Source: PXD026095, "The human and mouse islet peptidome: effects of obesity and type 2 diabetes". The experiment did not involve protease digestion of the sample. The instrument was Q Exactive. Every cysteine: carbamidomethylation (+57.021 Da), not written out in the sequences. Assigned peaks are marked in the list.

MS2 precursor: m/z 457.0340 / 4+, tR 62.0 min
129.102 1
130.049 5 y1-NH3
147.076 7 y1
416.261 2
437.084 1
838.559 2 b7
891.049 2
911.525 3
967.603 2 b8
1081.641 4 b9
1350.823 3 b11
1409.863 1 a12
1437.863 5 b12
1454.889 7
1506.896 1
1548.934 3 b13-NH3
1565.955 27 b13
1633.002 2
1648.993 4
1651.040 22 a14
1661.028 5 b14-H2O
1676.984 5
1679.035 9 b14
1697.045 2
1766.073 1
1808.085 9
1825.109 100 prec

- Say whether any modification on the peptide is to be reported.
  No, there is none to report.

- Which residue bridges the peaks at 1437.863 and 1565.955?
  Taking the difference yields 128.092, in agreement with lysine (K), residue mass 128.095.

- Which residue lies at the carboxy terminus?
  Glutamine (Q).

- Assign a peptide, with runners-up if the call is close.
  RVLRSILENLRSKIQ
Confidence: 99%
Next best: n/a

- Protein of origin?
  Fibrinogen beta chain (FGB, P02675, Homo sapiens), residues 196 to 210.

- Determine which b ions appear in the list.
  b7, b8, b9, b11, b12, b13 and b14.

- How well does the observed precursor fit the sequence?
  A theoretical m/z of 457.0337 puts the error at +0.6 ppm.

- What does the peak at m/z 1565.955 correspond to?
  The ion b13 gives the peak at m/z 1565.955; it corresponds to the first 13 residues (RVLRSILENLRSK), charge 1+.